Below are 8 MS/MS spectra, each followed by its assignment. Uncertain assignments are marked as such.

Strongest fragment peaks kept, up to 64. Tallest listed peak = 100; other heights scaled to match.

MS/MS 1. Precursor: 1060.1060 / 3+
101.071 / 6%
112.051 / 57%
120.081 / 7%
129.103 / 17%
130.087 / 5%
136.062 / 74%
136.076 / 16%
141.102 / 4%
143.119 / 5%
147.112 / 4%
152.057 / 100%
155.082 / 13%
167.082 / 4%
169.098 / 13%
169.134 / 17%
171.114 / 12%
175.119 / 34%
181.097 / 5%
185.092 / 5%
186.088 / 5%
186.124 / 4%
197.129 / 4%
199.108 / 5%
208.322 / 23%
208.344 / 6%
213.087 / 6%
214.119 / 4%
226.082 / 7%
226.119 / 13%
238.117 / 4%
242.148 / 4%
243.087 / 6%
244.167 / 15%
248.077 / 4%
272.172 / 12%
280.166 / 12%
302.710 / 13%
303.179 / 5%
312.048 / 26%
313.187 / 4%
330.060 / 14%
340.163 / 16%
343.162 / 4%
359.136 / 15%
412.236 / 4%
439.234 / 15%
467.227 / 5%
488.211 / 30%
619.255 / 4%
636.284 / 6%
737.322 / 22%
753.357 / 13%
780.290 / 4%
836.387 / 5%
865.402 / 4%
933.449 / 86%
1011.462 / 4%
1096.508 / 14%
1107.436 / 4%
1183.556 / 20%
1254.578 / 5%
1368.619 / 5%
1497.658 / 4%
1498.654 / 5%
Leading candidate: S(ph)SSSSSSEGTYTPGANVENASYPVTTC(cam)AER isolated at M+2 (prob. 25%); SSSS(ph)SSSEGTYTPGANVENASYPVTTC(cam)AER isolated at M+2 (prob. 10%); SSSSS(ph)SSEGTYTPGANVENASYPVTTC(cam)AER isolated at M+2 (prob. 10%); SSSSSSSEGTYT(ph)PGANVENASYPVTTC(cam)AER isolated at M+2 (prob. 10%)
The fragments leave the site open.
Precursor neutral mass: 3177.296 Da (M+2 peak)
Ions assigned for the first candidate:
101.071 / 6% [unassigned]
112.051 / 57% [unassigned]
120.081 / 7% [unassigned]
129.103 / 17% [unassigned]
130.087 / 5% [unassigned]
136.062 / 74% [unassigned]
136.076 / 16% [immonium Y]
141.102 / 4% [unassigned]
143.119 / 5% [unassigned]
147.112 / 4% [unassigned]
152.057 / 100% [unassigned]
155.082 / 13% [unassigned]
167.082 / 4% [unassigned]
169.098 / 13% [unassigned]
169.134 / 17% [unassigned]
171.114 / 12% [unassigned]
175.119 / 34% [y1]
181.097 / 5% [unassigned]
185.092 / 5% [unassigned]
186.088 / 5% [unassigned]
186.124 / 4% [unassigned]
197.129 / 4% [unassigned]
199.108 / 5% [unassigned]
208.322 / 23% [unassigned]
208.344 / 6% [unassigned]
213.087 / 6% [unassigned]
214.119 / 4% [unassigned]
226.082 / 7% [unassigned]
226.119 / 13% [int. PGA]
238.117 / 4% [unassigned]
242.148 / 4% [unassigned]
243.087 / 6% [unassigned]
244.167 / 15% [unassigned]
248.077 / 4% [unassigned]
272.172 / 12% [unassigned]
280.166 / 12% [unassigned]
302.710 / 13% [unassigned]
303.179 / 5% [unassigned]
312.048 / 26% [unassigned]
313.187 / 4% [unassigned]
330.060 / 14% [unassigned]
340.163 / 16% [int. PGAN]
343.162 / 4% [int. NVE]
359.136 / 15% [unassigned]
412.236 / 4% [unassigned]
439.234 / 15% [unassigned]
467.227 / 5% [y8++]
488.211 / 30% [unassigned]
619.255 / 4% [y5-NH3]
636.284 / 6% [y5]
737.322 / 22% [y6]
753.357 / 13% [unassigned]
780.290 / 4% [unassigned]
836.387 / 5% [y7]
865.402 / 4% [unassigned]
933.449 / 86% [y8]
1011.462 / 4% [unassigned]
1096.508 / 14% [y9]
1107.436 / 4% [unassigned]
1183.556 / 20% [y10]
1254.578 / 5% [y11]
1368.619 / 5% [y12]
1497.658 / 4% [y13]
1498.654 / 5% [y13 iso1]

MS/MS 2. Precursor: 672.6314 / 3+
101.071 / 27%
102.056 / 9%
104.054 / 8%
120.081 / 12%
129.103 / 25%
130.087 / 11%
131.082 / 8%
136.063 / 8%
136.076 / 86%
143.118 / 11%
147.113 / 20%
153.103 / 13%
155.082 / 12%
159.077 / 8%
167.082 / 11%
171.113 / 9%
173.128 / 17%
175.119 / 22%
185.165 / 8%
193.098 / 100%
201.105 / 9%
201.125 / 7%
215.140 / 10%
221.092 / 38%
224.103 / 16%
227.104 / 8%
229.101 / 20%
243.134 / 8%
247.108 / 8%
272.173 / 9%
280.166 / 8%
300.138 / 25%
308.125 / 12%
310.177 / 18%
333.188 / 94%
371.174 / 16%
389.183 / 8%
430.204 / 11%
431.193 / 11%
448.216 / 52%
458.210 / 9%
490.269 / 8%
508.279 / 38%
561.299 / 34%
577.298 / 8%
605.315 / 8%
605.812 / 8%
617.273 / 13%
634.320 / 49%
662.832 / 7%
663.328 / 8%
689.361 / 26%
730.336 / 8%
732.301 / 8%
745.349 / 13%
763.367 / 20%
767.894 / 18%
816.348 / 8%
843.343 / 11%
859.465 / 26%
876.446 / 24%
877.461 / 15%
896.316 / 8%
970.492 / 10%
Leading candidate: GYSPMAAYTVIEGS(ph)PTYK isolated at M+1 (prob. 99%)
Taxon: Neurospora crassa; Precursor neutral mass: 2014.872 Da (M+1 peak)
Ions assigned:
101.071 / 27% [unassigned]
102.056 / 9% [immonium E]
104.054 / 8% [immonium M]
120.081 / 12% [unassigned]
129.103 / 25% [y1-H2O]
130.087 / 11% [y1-NH3]
131.082 / 8% [unassigned]
136.063 / 8% [unassigned]
136.076 / 86% [immonium Y]
143.118 / 11% [unassigned]
147.113 / 20% [y1]
153.103 / 13% [unassigned]
155.082 / 12% [unassigned]
159.077 / 8% [unassigned]
167.082 / 11% [unassigned]
171.113 / 9% [unassigned]
173.128 / 17% [unassigned]
175.119 / 22% [unassigned]
185.165 / 8% [unassigned]
193.098 / 100% [a2]
201.105 / 9% [unassigned]
201.125 / 7% [unassigned]
215.140 / 10% [unassigned]
221.092 / 38% [b2]
224.103 / 16% [unassigned]
227.104 / 8% [unassigned]
229.101 / 20% [unassigned]
243.134 / 8% [unassigned]
247.108 / 8% [unassigned]
272.173 / 9% [unassigned]
280.166 / 8% [unassigned]
300.138 / 25% [int. PMA]
308.125 / 12% [b3]
310.177 / 18% [y2]
333.188 / 94% [unassigned]
371.174 / 16% [int. PMAA]
389.183 / 8% [unassigned]
430.204 / 11% [unassigned]
431.193 / 11% [unassigned]
448.216 / 52% [unassigned]
458.210 / 9% [unassigned]
490.269 / 8% [y4-H2O]
508.279 / 38% [y4]
561.299 / 34% [unassigned]
577.298 / 8% [y5-H3PO4]
605.315 / 8% [unassigned]
605.812 / 8% [unassigned]
617.273 / 13% [unassigned]
634.320 / 49% [y6-H3PO4]
662.832 / 7% [unassigned]
663.328 / 8% [unassigned]
689.361 / 26% [unassigned]
730.336 / 8% [unassigned]
732.301 / 8% [y6]
745.349 / 13% [unassigned]
763.367 / 20% [y7-H3PO4]
767.894 / 18% [unassigned]
816.348 / 8% [unassigned]
843.343 / 11% [unassigned]
859.465 / 26% [unassigned]
876.446 / 24% [y8-H3PO4]
877.461 / 15% [unassigned]
896.316 / 8% [unassigned]
970.492 / 10% [unassigned]

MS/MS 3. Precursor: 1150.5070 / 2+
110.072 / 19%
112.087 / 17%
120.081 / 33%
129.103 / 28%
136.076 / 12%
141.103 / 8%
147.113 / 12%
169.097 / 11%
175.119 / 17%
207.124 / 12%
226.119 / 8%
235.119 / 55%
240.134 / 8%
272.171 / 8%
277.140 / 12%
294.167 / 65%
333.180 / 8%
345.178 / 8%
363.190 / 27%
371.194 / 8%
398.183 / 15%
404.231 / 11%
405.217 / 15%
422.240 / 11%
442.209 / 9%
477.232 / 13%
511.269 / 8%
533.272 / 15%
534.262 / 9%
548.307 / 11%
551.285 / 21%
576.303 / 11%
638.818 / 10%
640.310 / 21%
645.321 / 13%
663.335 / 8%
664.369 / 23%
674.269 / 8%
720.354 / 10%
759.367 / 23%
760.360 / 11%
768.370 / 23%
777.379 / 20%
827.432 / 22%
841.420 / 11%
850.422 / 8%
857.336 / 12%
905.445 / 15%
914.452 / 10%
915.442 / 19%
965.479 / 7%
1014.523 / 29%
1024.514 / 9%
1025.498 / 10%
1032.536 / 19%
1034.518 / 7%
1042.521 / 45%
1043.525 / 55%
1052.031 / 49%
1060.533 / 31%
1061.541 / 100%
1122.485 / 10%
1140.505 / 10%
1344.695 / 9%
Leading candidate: RHS(ph)NVSNPS(ph)VPHYLEQFK isolated at M+1 (prob. 55%); RHS(ph)NVS(ph)NPSVPHYLEQFK isolated at M+1 (prob. 45%)
The fragments leave the site open.
Taxon: Neurospora crassa; Precursor neutral mass: 2298.999 Da (M+1 peak)
Ions assigned for the first candidate:
110.072 / 19% [immonium H]
112.087 / 17% [immonium R-NH3]
120.081 / 33% [immonium F]
129.103 / 28% [y1-H2O]
136.076 / 12% [immonium Y]
141.103 / 8% [unassigned]
147.113 / 12% [y1]
169.097 / 11% [unassigned]
175.119 / 17% [unassigned]
207.124 / 12% [int. PH-CO]
226.119 / 8% [unassigned]
235.119 / 55% [int. PH]
240.134 / 8% [unassigned]
272.171 / 8% [unassigned]
277.140 / 12% [b2-NH3]
294.167 / 65% [b2]
333.180 / 8% [unassigned]
345.178 / 8% [unassigned]
363.190 / 27% [b3-H3PO4]
371.194 / 8% [int. LEQ]
398.183 / 15% [int. PHY]
404.231 / 11% [y3-H2O]
405.217 / 15% [y3-NH3]
422.240 / 11% [y3]
442.209 / 9% [unassigned]
477.232 / 13% [b4-H3PO4]
511.269 / 8% [int. PHYL]
533.272 / 15% [y4-H2O]
534.262 / 9% [y4-NH3]
548.307 / 11% [unassigned]
551.285 / 21% [y4]
576.303 / 11% [b5-H3PO4]
638.818 / 10% [unassigned]
640.310 / 21% [int. PHYLE]
645.321 / 13% [unassigned]
663.335 / 8% [b6-H3PO4]
664.369 / 23% [y5]
674.269 / 8% [b5]
720.354 / 10% [unassigned]
759.367 / 23% [unassigned]
760.360 / 11% [unassigned]
768.370 / 23% [int. PHYLEQ]
777.379 / 20% [b7-H3PO4]
827.432 / 22% [y6]
841.420 / 11% [unassigned]
850.422 / 8% [unassigned]
857.336 / 12% [b7-H2O]
905.445 / 15% [unassigned]
914.452 / 10% [unassigned]
915.442 / 19% [unassigned]
965.479 / 7% [unassigned]
1014.523 / 29% [unassigned]
1024.514 / 9% [unassigned]
1025.498 / 10% [unassigned]
1032.536 / 19% [unassigned]
1034.518 / 7% [unassigned]
1042.521 / 45% [unassigned]
1043.525 / 55% [y8-H2O]
1052.031 / 49% [unassigned]
1060.533 / 31% [unassigned]
1061.541 / 100% [y8]
1122.485 / 10% [unassigned]
1140.505 / 10% [b10-H3PO4]
1344.695 / 9% [unassigned]

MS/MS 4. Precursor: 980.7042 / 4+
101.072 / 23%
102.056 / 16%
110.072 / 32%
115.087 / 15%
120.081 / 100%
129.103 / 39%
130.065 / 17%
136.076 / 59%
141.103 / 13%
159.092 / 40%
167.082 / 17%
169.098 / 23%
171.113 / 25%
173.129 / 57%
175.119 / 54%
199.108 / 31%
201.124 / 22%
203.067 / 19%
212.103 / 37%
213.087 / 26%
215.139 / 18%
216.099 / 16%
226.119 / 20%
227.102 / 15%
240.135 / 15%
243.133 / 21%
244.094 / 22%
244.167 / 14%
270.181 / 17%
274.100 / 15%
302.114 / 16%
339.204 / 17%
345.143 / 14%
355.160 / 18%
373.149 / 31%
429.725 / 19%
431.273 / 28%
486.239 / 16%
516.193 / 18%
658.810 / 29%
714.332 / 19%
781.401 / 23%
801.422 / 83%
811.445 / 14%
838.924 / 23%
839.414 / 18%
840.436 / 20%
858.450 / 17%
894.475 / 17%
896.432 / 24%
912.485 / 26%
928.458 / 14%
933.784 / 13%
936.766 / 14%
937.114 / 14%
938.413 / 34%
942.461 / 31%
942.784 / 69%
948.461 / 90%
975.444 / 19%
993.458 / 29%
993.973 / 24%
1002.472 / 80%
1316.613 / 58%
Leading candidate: LGVLS(ph)PDFTPNYTNEFLDWALQPESSDPTGDQKR isolated at M+2 (prob. 40%); LGVLSPDFTPNY(ph)TNEFLDWALQPESSDPTGDQKR isolated at M+2 (prob. 10%); LGVLSPDFT(ph)PNYTNEFLDWALQPESSDPTGDQKR isolated at M+2 (prob. 5%)
The fragments leave the site open.
Precursor neutral mass: 3918.788 Da (M+2 peak)
Ions assigned for the first candidate:
101.072 / 23% [immonium Q]
102.056 / 16% [immonium E]
110.072 / 32% [unassigned]
115.087 / 15% [unassigned]
120.081 / 100% [immonium F]
129.103 / 39% [unassigned]
130.065 / 17% [unassigned]
136.076 / 59% [immonium Y]
141.103 / 13% [unassigned]
159.092 / 40% [immonium W]
167.082 / 17% [unassigned]
169.098 / 23% [unassigned]
171.113 / 25% [b2]
173.129 / 57% [unassigned]
175.119 / 54% [y1]
199.108 / 31% [unassigned]
201.124 / 22% [unassigned]
203.067 / 19% [unassigned]
212.103 / 37% [unassigned]
213.087 / 26% [unassigned]
215.139 / 18% [unassigned]
216.099 / 16% [unassigned]
226.119 / 20% [unassigned]
227.102 / 15% [unassigned]
240.135 / 15% [unassigned]
243.133 / 21% [unassigned]
244.094 / 22% [unassigned]
244.167 / 14% [unassigned]
270.181 / 17% [b3]
274.100 / 15% [unassigned]
302.114 / 16% [unassigned]
339.204 / 17% [int. LQP]
345.143 / 14% [int. TNE]
355.160 / 18% [int. QPE]
373.149 / 31% [int. DWA]
429.725 / 19% [unassigned]
431.273 / 28% [y3]
486.239 / 16% [int. LDWA]
516.193 / 18% [int. PESSD]
658.810 / 29% [y12++]
714.332 / 19% [unassigned]
781.401 / 23% [unassigned]
801.422 / 83% [y7]
811.445 / 14% [unassigned]
838.924 / 23% [unassigned]
839.414 / 18% [unassigned]
840.436 / 20% [unassigned]
858.450 / 17% [unassigned]
894.475 / 17% [unassigned]
896.432 / 24% [unassigned]
912.485 / 26% [b9-H3PO4]
928.458 / 14% [unassigned]
933.784 / 13% [unassigned]
936.766 / 14% [unassigned]
937.114 / 14% [unassigned]
938.413 / 34% [unassigned]
942.461 / 31% [unassigned]
942.784 / 69% [unassigned]
948.461 / 90% [unassigned]
975.444 / 19% [unassigned]
993.458 / 29% [unassigned]
993.973 / 24% [unassigned]
1002.472 / 80% [unassigned]
1316.613 / 58% [y12]

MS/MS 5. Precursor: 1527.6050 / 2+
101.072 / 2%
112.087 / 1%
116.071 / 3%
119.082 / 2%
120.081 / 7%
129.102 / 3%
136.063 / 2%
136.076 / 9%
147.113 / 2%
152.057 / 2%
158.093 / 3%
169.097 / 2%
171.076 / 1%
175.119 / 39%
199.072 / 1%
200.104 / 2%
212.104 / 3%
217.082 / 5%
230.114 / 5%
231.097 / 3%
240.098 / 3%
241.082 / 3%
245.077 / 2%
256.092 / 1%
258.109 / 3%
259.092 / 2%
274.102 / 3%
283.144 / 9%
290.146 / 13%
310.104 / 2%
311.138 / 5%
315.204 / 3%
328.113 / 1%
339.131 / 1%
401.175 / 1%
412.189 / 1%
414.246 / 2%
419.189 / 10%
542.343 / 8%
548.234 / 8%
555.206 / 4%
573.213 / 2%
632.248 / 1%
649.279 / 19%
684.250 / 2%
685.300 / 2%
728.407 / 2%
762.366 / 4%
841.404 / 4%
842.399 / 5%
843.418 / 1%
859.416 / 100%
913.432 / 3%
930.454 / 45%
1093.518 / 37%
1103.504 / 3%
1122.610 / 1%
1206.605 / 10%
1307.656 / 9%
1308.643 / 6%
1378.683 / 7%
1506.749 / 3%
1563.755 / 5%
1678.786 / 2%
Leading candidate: SEGSTEES(ph)EDDEDGGAATIYAPITEEDR isolated at M+1 (prob. 40%); SEGS(ph)TEESEDDEDGGAATIYAPITEEDR isolated at M+1 (prob. 30%); SEGST(ph)EESEDDEDGGAATIYAPITEEDR isolated at M+1 (prob. 30%)
The fragments leave the site open.
Taxon: Neurospora crassa; Precursor neutral mass: 3053.195 Da (M+1 peak)
Ions assigned for the first candidate:
101.072 / 2% [unassigned]
112.087 / 1% [immonium R-NH3]
116.071 / 3% [unassigned]
119.082 / 2% [unassigned]
120.081 / 7% [unassigned]
129.102 / 3% [unassigned]
136.063 / 2% [unassigned]
136.076 / 9% [immonium Y]
147.113 / 2% [unassigned]
152.057 / 2% [unassigned]
158.093 / 3% [y1-NH3]
169.097 / 2% [int. AP]
171.076 / 1% [unassigned]
175.119 / 39% [y1]
199.072 / 1% [b2-H2O]
200.104 / 2% [int. GAA]
212.104 / 3% [unassigned]
217.082 / 5% [b2]
230.114 / 5% [unassigned]
231.097 / 3% [int. TE]
240.098 / 3% [unassigned]
241.082 / 3% [int. EE-H2O]
245.077 / 2% [int. ED]
256.092 / 1% [b3-H2O]
258.109 / 3% [unassigned]
259.092 / 2% [int. EE]
274.102 / 3% [b3]
283.144 / 9% [unassigned]
290.146 / 13% [y2]
310.104 / 2% [unassigned]
311.138 / 5% [unassigned]
315.204 / 3% [unassigned]
328.113 / 1% [unassigned]
339.131 / 1% [unassigned]
401.175 / 1% [y3-H2O]
412.189 / 1% [unassigned]
414.246 / 2% [unassigned]
419.189 / 10% [y3]
542.343 / 8% [unassigned]
548.234 / 8% [y4]
555.206 / 4% [unassigned]
573.213 / 2% [b6-H2O]
632.248 / 1% [y5-NH3]
649.279 / 19% [y5]
684.250 / 2% [unassigned]
685.300 / 2% [int. PITEED]
728.407 / 2% [unassigned]
762.366 / 4% [y6]
841.404 / 4% [y7-H2O]
842.399 / 5% [y7-NH3]
843.418 / 1% [unassigned]
859.416 / 100% [y7]
913.432 / 3% [y8-NH3]
930.454 / 45% [y8]
1093.518 / 37% [y9]
1103.504 / 3% [unassigned]
1122.610 / 1% [unassigned]
1206.605 / 10% [y10]
1307.656 / 9% [y11]
1308.643 / 6% [unassigned]
1378.683 / 7% [y12]
1506.749 / 3% [y14]
1563.755 / 5% [y15]
1678.786 / 2% [y16]

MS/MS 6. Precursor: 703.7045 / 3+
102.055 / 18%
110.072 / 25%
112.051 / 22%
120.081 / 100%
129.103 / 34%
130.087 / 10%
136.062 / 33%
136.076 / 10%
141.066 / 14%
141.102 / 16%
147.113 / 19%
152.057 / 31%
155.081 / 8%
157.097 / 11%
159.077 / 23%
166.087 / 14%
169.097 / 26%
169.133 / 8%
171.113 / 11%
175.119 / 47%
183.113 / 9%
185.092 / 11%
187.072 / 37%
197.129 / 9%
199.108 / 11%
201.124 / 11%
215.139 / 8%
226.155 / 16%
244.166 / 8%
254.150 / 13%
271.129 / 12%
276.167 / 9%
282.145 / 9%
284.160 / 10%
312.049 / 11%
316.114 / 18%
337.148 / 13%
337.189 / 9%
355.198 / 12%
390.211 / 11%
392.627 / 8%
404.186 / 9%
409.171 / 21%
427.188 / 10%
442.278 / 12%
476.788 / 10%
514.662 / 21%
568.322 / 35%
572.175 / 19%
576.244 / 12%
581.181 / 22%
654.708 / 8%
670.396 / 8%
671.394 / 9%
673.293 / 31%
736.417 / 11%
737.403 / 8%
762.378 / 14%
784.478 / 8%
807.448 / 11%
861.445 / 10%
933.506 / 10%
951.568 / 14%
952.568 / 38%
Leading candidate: SPPSPAISPVVAVAVS(ph)PPAQR isolated at M+2 (prob. 70%)
Precursor neutral mass: 2108.092 Da (M+2 peak)
Ions assigned:
102.055 / 18% [unassigned]
110.072 / 25% [unassigned]
112.051 / 22% [unassigned]
120.081 / 100% [unassigned]
129.103 / 34% [unassigned]
130.087 / 10% [unassigned]
136.062 / 33% [unassigned]
136.076 / 10% [unassigned]
141.066 / 14% [unassigned]
141.102 / 16% [unassigned]
147.113 / 19% [unassigned]
152.057 / 31% [unassigned]
155.081 / 8% [unassigned]
157.097 / 11% [a2]
159.077 / 23% [unassigned]
166.087 / 14% [unassigned]
169.097 / 26% [unassigned]
169.133 / 8% [unassigned]
171.113 / 11% [unassigned]
175.119 / 47% [y1]
183.113 / 9% [unassigned]
185.092 / 11% [b2]
187.072 / 37% [unassigned]
197.129 / 9% [unassigned]
199.108 / 11% [unassigned]
201.124 / 11% [unassigned]
215.139 / 8% [unassigned]
226.155 / 16% [unassigned]
244.166 / 8% [unassigned]
254.150 / 13% [a3]
271.129 / 12% [unassigned]
276.167 / 9% [unassigned]
282.145 / 9% [b3]
284.160 / 10% [unassigned]
312.049 / 11% [unassigned]
316.114 / 18% [unassigned]
337.148 / 13% [unassigned]
337.189 / 9% [unassigned]
355.198 / 12% [unassigned]
390.211 / 11% [unassigned]
392.627 / 8% [unassigned]
404.186 / 9% [unassigned]
409.171 / 21% [unassigned]
427.188 / 10% [unassigned]
442.278 / 12% [unassigned]
476.788 / 10% [unassigned]
514.662 / 21% [unassigned]
568.322 / 35% [y5]
572.175 / 19% [unassigned]
576.244 / 12% [unassigned]
581.181 / 22% [unassigned]
654.708 / 8% [unassigned]
670.396 / 8% [unassigned]
671.394 / 9% [unassigned]
673.293 / 31% [unassigned]
736.417 / 11% [y7-H3PO4]
737.403 / 8% [unassigned]
762.378 / 14% [unassigned]
784.478 / 8% [unassigned]
807.448 / 11% [y8-H3PO4]
861.445 / 10% [unassigned]
933.506 / 10% [b10]
951.568 / 14% [unassigned]
952.568 / 38% [unassigned]

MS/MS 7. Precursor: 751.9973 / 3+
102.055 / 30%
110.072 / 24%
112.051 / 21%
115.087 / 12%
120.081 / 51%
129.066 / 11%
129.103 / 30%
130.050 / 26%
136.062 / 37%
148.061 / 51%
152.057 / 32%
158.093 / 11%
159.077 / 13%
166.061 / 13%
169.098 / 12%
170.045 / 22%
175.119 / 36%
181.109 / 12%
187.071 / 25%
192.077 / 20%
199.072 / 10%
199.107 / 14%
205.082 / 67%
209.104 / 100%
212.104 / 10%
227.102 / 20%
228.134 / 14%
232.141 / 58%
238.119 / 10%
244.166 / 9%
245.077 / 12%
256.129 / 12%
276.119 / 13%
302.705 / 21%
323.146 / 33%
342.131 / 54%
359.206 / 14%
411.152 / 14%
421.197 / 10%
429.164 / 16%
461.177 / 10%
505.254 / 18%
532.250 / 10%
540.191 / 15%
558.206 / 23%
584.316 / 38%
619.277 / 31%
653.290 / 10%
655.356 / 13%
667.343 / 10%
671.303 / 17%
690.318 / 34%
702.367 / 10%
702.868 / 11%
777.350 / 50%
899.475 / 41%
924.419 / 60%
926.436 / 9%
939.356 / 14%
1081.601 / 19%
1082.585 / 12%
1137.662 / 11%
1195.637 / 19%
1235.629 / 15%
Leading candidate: ERS(ph)QSTSTVSSVFSASNADGR isolated at M+1 (prob. 30%); ERSQS(ph)TSTVSSVFSASNADGR isolated at M+1 (prob. 30%); ERSQST(ph)STVSSVFSASNADGR isolated at M+1 (prob. 10%); ERSQSTS(ph)TVSSVFSASNADGR isolated at M+1 (prob. 10%)
The fragments leave the site open.
Taxon: Neurospora crassa; Precursor neutral mass: 2252.970 Da (M+1 peak)
Ions assigned for the first candidate:
102.055 / 30% [a1]
110.072 / 24% [unassigned]
112.051 / 21% [unassigned]
115.087 / 12% [unassigned]
120.081 / 51% [immonium F]
129.066 / 11% [unassigned]
129.103 / 30% [unassigned]
130.050 / 26% [unassigned]
136.062 / 37% [unassigned]
148.061 / 51% [unassigned]
152.057 / 32% [unassigned]
158.093 / 11% [y1-NH3]
159.077 / 13% [unassigned]
166.061 / 13% [unassigned]
169.098 / 12% [unassigned]
170.045 / 22% [unassigned]
175.119 / 36% [y1]
181.109 / 12% [unassigned]
187.071 / 25% [unassigned]
192.077 / 20% [unassigned]
199.072 / 10% [unassigned]
199.107 / 14% [unassigned]
205.082 / 67% [unassigned]
209.104 / 100% [unassigned]
212.104 / 10% [unassigned]
227.102 / 20% [unassigned]
228.134 / 14% [unassigned]
232.141 / 58% [y2]
238.119 / 10% [unassigned]
244.166 / 9% [unassigned]
245.077 / 12% [unassigned]
256.129 / 12% [unassigned]
276.119 / 13% [int. STS]
302.705 / 21% [unassigned]
323.146 / 33% [unassigned]
342.131 / 54% [unassigned]
359.206 / 14% [unassigned]
411.152 / 14% [unassigned]
421.197 / 10% [unassigned]
429.164 / 16% [unassigned]
461.177 / 10% [unassigned]
505.254 / 18% [unassigned]
532.250 / 10% [y5]
540.191 / 15% [unassigned]
558.206 / 23% [unassigned]
584.316 / 38% [unassigned]
619.277 / 31% [y6]
653.290 / 10% [unassigned]
655.356 / 13% [unassigned]
667.343 / 10% [unassigned]
671.303 / 17% [unassigned]
690.318 / 34% [y7]
702.367 / 10% [unassigned]
702.868 / 11% [unassigned]
777.350 / 50% [y8]
899.475 / 41% [unassigned]
924.419 / 60% [y9]
926.436 / 9% [unassigned]
939.356 / 14% [b8-H2O]
1081.601 / 19% [unassigned]
1082.585 / 12% [unassigned]
1137.662 / 11% [unassigned]
1195.637 / 19% [unassigned]
1235.629 / 15% [unassigned]

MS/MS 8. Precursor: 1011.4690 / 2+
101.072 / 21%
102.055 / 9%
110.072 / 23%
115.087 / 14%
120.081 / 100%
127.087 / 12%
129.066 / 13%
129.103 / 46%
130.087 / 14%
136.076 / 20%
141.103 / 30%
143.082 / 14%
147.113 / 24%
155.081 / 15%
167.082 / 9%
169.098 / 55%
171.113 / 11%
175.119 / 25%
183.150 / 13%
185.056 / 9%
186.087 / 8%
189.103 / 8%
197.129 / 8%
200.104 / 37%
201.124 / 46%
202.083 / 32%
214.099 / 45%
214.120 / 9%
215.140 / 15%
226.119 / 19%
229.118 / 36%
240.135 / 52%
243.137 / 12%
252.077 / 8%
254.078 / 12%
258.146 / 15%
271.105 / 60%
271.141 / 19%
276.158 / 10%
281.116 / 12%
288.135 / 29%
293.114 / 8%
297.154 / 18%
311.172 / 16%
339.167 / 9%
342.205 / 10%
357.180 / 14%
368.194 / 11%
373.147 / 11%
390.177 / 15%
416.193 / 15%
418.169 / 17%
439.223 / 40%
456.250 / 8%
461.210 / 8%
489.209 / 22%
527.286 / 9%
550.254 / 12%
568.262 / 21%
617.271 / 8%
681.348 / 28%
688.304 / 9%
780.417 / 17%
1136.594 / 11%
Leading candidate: SNS(ph)FAQAVEQVVLEYEK isolated at M+1 (prob. 95%)
Taxon: Neurospora crassa; Precursor neutral mass: 2020.923 Da (M+1 peak)
Ions assigned:
101.072 / 21% [immonium Q]
102.055 / 9% [immonium E]
110.072 / 23% [unassigned]
115.087 / 14% [unassigned]
120.081 / 100% [immonium F]
127.087 / 12% [unassigned]
129.066 / 13% [unassigned]
129.103 / 46% [y1-H2O]
130.087 / 14% [y1-NH3]
136.076 / 20% [immonium Y]
141.103 / 30% [unassigned]
143.082 / 14% [unassigned]
147.113 / 24% [y1]
155.081 / 15% [unassigned]
167.082 / 9% [unassigned]
169.098 / 55% [unassigned]
171.113 / 11% [unassigned]
175.119 / 25% [unassigned]
183.150 / 13% [unassigned]
185.056 / 9% [b2-NH3]
186.087 / 8% [unassigned]
189.103 / 8% [unassigned]
197.129 / 8% [unassigned]
200.104 / 37% [unassigned]
201.124 / 46% [unassigned]
202.083 / 32% [b2]
214.099 / 45% [unassigned]
214.120 / 9% [unassigned]
215.140 / 15% [unassigned]
226.119 / 19% [unassigned]
229.118 / 36% [unassigned]
240.135 / 52% [unassigned]
243.137 / 12% [unassigned]
252.077 / 8% [unassigned]
254.078 / 12% [unassigned]
258.146 / 15% [y2-H2O]
271.105 / 60% [b3-H3PO4]
271.141 / 19% [int. AQA]
276.158 / 10% [y2]
281.116 / 12% [unassigned]
288.135 / 29% [unassigned]
293.114 / 8% [unassigned]
297.154 / 18% [unassigned]
311.172 / 16% [unassigned]
339.167 / 9% [int. VEQ-H2O]
342.205 / 10% [int. VLE]
357.180 / 14% [int. VEQ]
368.194 / 11% [unassigned]
373.147 / 11% [unassigned]
390.177 / 15% [unassigned]
416.193 / 15% [unassigned]
418.169 / 17% [b4-H3PO4]
439.223 / 40% [y3]
456.250 / 8% [int. VEQV]
461.210 / 8% [unassigned]
489.209 / 22% [b5-H3PO4]
527.286 / 9% [unassigned]
550.254 / 12% [y4-H2O]
568.262 / 21% [y4]
617.271 / 8% [b6-H3PO4]
681.348 / 28% [y5]
688.304 / 9% [b7-H3PO4]
780.417 / 17% [y6]
1136.594 / 11% [y9]

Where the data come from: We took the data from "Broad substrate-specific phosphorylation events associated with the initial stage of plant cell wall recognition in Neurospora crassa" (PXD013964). The origin of the sample is Neurospora crassa. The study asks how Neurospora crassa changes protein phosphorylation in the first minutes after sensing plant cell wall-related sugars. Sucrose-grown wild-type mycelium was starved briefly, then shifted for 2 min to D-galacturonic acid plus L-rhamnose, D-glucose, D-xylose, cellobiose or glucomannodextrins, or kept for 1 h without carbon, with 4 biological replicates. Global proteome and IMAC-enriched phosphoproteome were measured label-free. The protease used was trypsin. Data were collected on Q Exactive.